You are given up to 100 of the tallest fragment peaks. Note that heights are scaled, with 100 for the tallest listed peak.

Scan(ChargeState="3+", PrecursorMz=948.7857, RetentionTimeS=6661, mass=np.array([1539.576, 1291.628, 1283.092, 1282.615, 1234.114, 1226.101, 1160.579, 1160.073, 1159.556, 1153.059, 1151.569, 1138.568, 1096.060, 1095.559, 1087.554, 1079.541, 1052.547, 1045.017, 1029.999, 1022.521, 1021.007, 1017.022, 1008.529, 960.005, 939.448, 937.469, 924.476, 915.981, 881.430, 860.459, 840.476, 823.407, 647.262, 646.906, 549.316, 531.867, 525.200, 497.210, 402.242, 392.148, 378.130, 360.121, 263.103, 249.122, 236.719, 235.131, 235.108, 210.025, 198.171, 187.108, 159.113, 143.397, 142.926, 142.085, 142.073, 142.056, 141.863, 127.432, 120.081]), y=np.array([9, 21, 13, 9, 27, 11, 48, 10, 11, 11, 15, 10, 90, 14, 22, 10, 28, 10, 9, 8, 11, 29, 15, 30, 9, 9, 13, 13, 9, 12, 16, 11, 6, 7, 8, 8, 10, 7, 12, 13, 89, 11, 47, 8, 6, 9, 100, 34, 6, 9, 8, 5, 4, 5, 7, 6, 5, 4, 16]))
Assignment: DFDFESANAQFNK[+4.0251]EEIDR[+6.0201]EFHNK[+4.0251] [firm, 99%]
Calculated monoisotopic mass: 2843.3334 Da | Matched intensity: 67% | From protein: Protein LSM14 homolog A (LSM14A, Q8ND56) | Location: 295-317 | Residues whose order the peaks leave open: D1-F2, F11-D17, R18-E19, H21-K23
Assignments: immonium F at 120.081, a_2 at 235.108, b_2 at 263.103, b_3-H2O at 360.121, b_3 at 378.130, internal DFE at 392.148, y_3 at 402.242, b_4 at 525.200, y_4 at 549.316, y_6 at 840.476, y_13++ at 860.459, y_14-NH3++ at 915.981, y_14++ at 924.476, y_15++ at 960.005, y_16++ at 1017.022, y_17++ at 1052.547, y_18-NH3++ at 1087.554, y_18++ at 1096.060, y_19-H2O++ at 1151.569, y_19++ at 1160.579, y_20++ at 1234.114, y_21-H2O++ at 1282.615, y_21++ at 1291.628

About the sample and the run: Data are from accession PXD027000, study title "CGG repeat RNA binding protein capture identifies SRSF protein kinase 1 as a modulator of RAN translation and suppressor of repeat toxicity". Biological source: Homo sapiens. The study captures proteins bound to CGG repeat RNA inside cells to find regulators of repeat-associated non-AUG (RAN) translation in FXTAS. HEK293T cells were SILAC-labelled, with light cells expressing a PP7-tagged AUG-nLuc control RNA, medium cells a CGG100 repeat RNA and heavy cells a GGGGCC70 repeat RNA. Tagged RNAs were pulled down via FLAG-tagged PP7 coat protein under basal conditions or after thapsigargin-induced stress, in two independent experiments. Sample conditions: strain: HEK293T; material: cells; extract: FLAG pull-down of PP7-tagged RNA. The protease here was trypsin. MS2 spectra: HCD, acquired on Orbitrap Fusion.